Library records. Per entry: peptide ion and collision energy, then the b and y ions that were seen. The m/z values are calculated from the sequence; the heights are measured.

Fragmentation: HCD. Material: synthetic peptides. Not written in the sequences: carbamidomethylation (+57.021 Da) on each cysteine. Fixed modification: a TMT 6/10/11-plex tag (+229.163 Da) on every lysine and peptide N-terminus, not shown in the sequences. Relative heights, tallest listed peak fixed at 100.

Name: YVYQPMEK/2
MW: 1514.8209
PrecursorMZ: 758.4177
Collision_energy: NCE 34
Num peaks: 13
376.276 37 y1
393.234 90 b1
492.302 63 b2
505.318 19 y2
636.359 9 y3
655.365 42 b3
733.412 100 y4
783.424 43 b4
861.470 8 y5
1011.517 2 b6
1024.533 15 y6
1123.602 9 y7
1140.560 4 b7

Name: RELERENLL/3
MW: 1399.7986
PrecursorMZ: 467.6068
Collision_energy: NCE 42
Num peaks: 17
132.102 100 y1
193.639 81 b1++
245.186 19 y2
258.161 65 b2++
314.703 27 b3++
379.224 96 b4++
386.271 19 b1
387.211 27 y6++
457.274 23 b5++
521.796 42 b6++
578.817 62 b7++
628.398 8 b3
644.373 19 y5
757.441 27 b4
773.415 27 y6
886.499 19 y7
1015.542 19 y8

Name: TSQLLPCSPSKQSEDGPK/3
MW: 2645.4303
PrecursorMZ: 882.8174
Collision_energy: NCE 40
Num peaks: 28
331.218 22 b1
376.276 24 y1
418.250 21 b2
473.328 18 y2
530.350 98 y3
546.308 94 b3
645.377 11 y4
659.393 100 b4
673.888 2 y8++
765.930 8 y10++
772.477 62 b5
809.446 4 y11++
829.471 2 b11++
861.452 15 y6
869.529 1 b6
889.461 2 y12++
893.500 2 b12++
937.988 17 y13++
989.510 7 y7
994.530 2 y14++
1001.538 14 b14++
1029.560 4 b7
1059.051 5 b15++
1116.592 3 b8
1300.677 1 b10
1530.853 4 y10
1617.885 1 y11
1874.968 2 y13

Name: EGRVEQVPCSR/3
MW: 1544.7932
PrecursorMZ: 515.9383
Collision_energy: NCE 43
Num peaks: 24
175.119 31 y1
260.121 15 y4++
262.151 10 y2
286.671 21 b3++
336.206 3 b4++
359.213 11 b1
400.727 33 b5++
416.234 5 b2
422.182 10 y3
464.756 59 b6++
514.290 39 b7++
519.234 100 y4
562.817 5 b8++
572.335 2 b3
594.301 25 y10++
618.303 18 y5
642.832 8 b9++
686.348 7 b10++
746.361 15 y6
800.446 4 b5
875.404 8 y7
928.505 4 b6
974.472 6 y8
1027.573 2 b7

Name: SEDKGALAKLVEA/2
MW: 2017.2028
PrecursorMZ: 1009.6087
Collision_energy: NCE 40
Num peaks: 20
317.202 15 b1
446.245 19 b2
523.798 5 b6++
561.272 62 b3
580.340 10 b7++
615.858 9 b8++
729.476 18 y10++
788.508 17 y5
794.487 100 b9++
851.029 38 b10++
859.545 13 y6
900.564 16 b11++
918.530 18 b4
965.085 19 b12++
972.629 6 y7
975.551 25 b5
1046.588 34 b6
1100.688 7 y9
1159.672 35 b7
1230.709 27 b8

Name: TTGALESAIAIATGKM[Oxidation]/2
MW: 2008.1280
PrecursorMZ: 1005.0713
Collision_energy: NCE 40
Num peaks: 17
331.218 51 b1
432.266 30 b2
489.287 51 b3
523.311 3 y2
560.324 100 b4
580.333 6 y3
673.408 51 b5
681.380 5 y4
752.417 6 y5
802.451 64 b6
889.483 46 b7
922.548 5 b15++
960.520 54 b8
1073.604 37 b9
1144.641 36 b10
1257.725 10 b11
1328.762 4 b12

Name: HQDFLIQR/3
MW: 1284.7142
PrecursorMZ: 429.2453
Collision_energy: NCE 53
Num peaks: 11
175.119 95 y1
184.118 73 b1++
248.147 12 b2++
303.178 28 y2
305.661 13 b3++
367.229 100 b1
416.262 24 y3
495.288 10 b2
529.346 8 y4
610.315 14 b3
676.414 1 y5

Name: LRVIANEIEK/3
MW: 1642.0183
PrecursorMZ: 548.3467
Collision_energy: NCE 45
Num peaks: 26
250.181 56 b2++
253.163 5 y2++
299.716 10 b3++
343.254 19 b1
356.258 9 b4++
376.276 71 y1
391.776 9 b5++
448.798 32 b6++
505.318 100 y2
513.319 39 b7++
569.861 5 b8++
598.424 7 b3
618.402 31 y3
634.382 3 b9++
650.893 1 y9++
711.508 8 b4
747.445 9 y4
782.545 9 b5
861.488 7 y5
896.588 23 b6
932.525 8 y6
1025.630 30 b7
1045.609 4 y7
1138.715 2 b8
1144.677 2 y8
1267.757 3 b9

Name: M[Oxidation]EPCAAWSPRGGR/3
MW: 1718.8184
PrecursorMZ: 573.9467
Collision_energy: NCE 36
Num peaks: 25
175.119 16 y1
232.140 2 y2
271.662 15 y5++
289.162 13 y3
315.178 7 y6++
377.206 6 b1
408.217 9 y7++
443.736 6 y8++
479.254 8 y9++
506.248 23 b2
542.316 11 y5
559.270 5 y10++
603.301 2 b3
607.796 100 y11++
629.348 11 y6
672.317 33 y12++
763.332 7 b4
815.427 10 y7
834.369 8 b5
886.464 5 y8
905.406 13 b6
957.501 4 y9
1117.532 1 y10
1214.585 3 y11
1343.627 1 y12

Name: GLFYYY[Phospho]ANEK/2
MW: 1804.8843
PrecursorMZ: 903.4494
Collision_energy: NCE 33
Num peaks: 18
287.192 51 b1
376.276 85 y1
400.276 100 b2
505.318 27 y2
547.344 92 b3
619.361 22 y3
690.398 31 y4
710.407 58 b4
873.471 35 b5
933.428 24 y5
1096.491 27 y6
1116.500 15 b6
1187.538 8 b7
1259.555 27 y7
1301.581 9 b8
1406.623 19 y8
1430.623 13 b9
1519.707 5 y9

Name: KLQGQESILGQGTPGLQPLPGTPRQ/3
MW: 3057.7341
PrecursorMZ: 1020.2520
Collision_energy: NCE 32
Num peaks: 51
147.076 2 y1
294.218 1 b1++
328.180 6 y6++
350.760 2 b2++
400.230 22 y3
414.789 5 b3++
433.248 1 y8++
443.300 2 b4++
497.277 3 y9++
501.278 3 y4
507.329 8 b5++
558.299 5 y5
571.850 29 b6++
587.428 8 b1
615.366 100 b7++
630.857 38 y12++
655.352 94 y6
671.908 91 b8++
681.380 3 y13++
700.512 4 b2
728.450 76 b9++
756.961 31 b10++
768.436 6 y7
820.990 38 b11++
828.571 6 b3
849.501 32 b12++
865.489 88 y8
885.592 3 b4
900.025 49 b13++
977.062 8 b15++
993.548 15 y9
1013.651 4 b5
1033.604 8 b16++
1097.633 13 b17++
1106.632 4 y10
1142.693 6 b6
1163.653 6 y11
1202.702 4 b19++
1229.725 7 b7
1260.706 60 y12
1342.809 10 b8
1361.754 4 y13
1418.775 12 y14
1455.894 8 b9
1512.915 3 b10
1546.834 2 y15
1603.855 8 y16
1640.974 2 b11
1697.995 1 b12
1716.939 2 y17
1799.043 3 b13

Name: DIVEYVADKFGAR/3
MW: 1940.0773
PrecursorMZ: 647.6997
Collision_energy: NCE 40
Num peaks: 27
175.119 49 y1
246.156 5 y2
303.178 8 y3
345.197 82 b1
404.256 100 y5++
450.246 13 y4
458.281 57 b2
461.769 4 y6++
497.288 8 y7++
546.822 4 y8++
557.350 39 b3
628.353 21 y9++
686.392 92 b4
692.875 10 y10++
742.409 14 y11++
746.427 5 b9++
798.951 12 y12++
807.504 18 y5
848.472 8 b11++
849.456 50 b5
883.990 13 b12++
922.531 5 y6
948.524 11 b6
993.568 18 y7
1092.636 5 y8
1134.588 17 b8
1255.700 4 y9

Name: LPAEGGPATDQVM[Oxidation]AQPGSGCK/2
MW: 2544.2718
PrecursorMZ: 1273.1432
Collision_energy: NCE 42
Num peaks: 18
343.254 100 b1
376.276 31 y1
440.307 9 b2
511.344 14 b3
536.306 12 y2
593.328 22 y3
640.387 16 b4
680.360 12 y4
697.408 8 b5
737.381 10 y5
754.430 12 b6
834.434 83 y6
922.520 4 b8
962.493 3 y7
1033.530 4 y8
1138.594 8 b10
1266.653 3 b11
1365.721 1 b12